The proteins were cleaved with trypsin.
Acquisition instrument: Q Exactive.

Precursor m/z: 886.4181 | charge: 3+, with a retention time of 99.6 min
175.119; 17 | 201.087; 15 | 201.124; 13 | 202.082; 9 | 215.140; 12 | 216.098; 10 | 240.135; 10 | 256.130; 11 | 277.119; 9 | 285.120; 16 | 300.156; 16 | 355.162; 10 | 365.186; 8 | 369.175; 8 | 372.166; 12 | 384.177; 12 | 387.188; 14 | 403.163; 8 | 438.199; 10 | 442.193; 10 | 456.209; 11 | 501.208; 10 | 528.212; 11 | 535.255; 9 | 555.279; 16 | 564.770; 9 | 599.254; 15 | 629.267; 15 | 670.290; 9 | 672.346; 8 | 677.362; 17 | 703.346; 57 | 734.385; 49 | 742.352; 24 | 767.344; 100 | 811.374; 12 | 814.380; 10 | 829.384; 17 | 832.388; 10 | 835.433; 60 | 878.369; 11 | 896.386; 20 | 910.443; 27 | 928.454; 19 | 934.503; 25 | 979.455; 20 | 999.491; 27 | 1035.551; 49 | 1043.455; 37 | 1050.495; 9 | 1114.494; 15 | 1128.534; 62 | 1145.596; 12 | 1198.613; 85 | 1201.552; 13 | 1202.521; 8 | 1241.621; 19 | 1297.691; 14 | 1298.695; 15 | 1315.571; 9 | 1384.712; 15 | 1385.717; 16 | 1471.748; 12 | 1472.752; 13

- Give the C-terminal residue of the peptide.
  That is lysine (K).

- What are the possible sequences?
  AYHEQLSVAEITNSSFEPASMM(+15.99)AK 0.95; or AYHEQLSVAEITNSSFEPASM(+15.99)MAK 0.05

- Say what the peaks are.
  b10 1128.534
b9 999.491
b8-H2O 910.443
b6 742.352
b8 928.454
b11 1241.621
b7 829.384
VAE internal 300.156
b5 629.267
y10 1114.494
SVAE internal 387.188
y2-NH3 201.124
b3 372.166
b7-H2O 811.374
PAS internal 256.130
b4 501.208
b10++ 564.770
y12 1315.571
y10-CH4SO 1050.495
y3 365.186